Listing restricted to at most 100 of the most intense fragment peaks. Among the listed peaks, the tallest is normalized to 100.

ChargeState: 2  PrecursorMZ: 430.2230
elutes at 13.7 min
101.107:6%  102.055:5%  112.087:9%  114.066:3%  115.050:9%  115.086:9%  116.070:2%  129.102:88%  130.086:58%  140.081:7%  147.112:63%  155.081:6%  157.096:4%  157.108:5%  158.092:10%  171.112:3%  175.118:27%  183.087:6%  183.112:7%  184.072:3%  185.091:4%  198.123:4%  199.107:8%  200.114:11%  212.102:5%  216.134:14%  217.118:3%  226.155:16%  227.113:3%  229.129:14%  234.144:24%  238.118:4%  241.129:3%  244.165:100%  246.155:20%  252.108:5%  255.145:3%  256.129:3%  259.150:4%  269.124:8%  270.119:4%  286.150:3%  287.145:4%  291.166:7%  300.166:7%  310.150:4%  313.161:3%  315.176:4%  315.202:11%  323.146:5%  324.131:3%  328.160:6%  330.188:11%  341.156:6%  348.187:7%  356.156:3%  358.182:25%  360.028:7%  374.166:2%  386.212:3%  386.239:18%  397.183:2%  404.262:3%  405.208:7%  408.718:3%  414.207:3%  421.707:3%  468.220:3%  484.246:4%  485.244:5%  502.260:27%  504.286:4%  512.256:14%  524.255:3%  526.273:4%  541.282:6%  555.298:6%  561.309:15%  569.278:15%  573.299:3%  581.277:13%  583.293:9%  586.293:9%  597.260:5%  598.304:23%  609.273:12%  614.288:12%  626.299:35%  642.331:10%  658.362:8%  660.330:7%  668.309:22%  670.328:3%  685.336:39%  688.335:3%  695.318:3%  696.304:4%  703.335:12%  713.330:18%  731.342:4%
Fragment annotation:
y1	147.112
y2	234.144
y3	291.166
y4	348.187
y5	405.208
y6	502.260
y7	573.299
y8	660.330
b1	200.114
b2	287.145
b3	358.182
b5	512.256
b6	569.278
b7	626.299
b8	713.330
y1-H2O	129.102
y1-NH3	130.086
y2-H2O	216.134
y2-NH3	217.118
y6-H2O	484.246
b2-NH3	270.119
b3-NH3	341.156
b7-NH3	609.273
b8-H2O	695.318
b8-NH3	696.304
a2	259.150
a3	330.188
a6	541.282
a7	598.304
a8	685.336
parent-NH3(2+)	421.707
int PGG	212.102
int SAP-H2O	238.118
int SAP	256.129
int PGGG	269.124
int PGGGS	356.156
K immonium	101.107
R-NH3 immonium	112.087
First choice: (carb)-RSAPGGGSK (99%)
Calculated mass: 858.4308 Da | Matched intensity: 53% | Source protein: Nucleophosmin (NPM1, P06748) | Taxon: Homo sapiens

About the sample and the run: In terms of species, the sample is from Homo sapiens. The sample: clinical group: histologically normal; time: adult; material: CD4+ T cells; extract: basic reversed-phase peptide fractionation; method: basic reversed-phase fractionation, LTQ Orbitrap Velos; fraction: 19. Protein digestion was performed with trypsin. These are HCD spectra.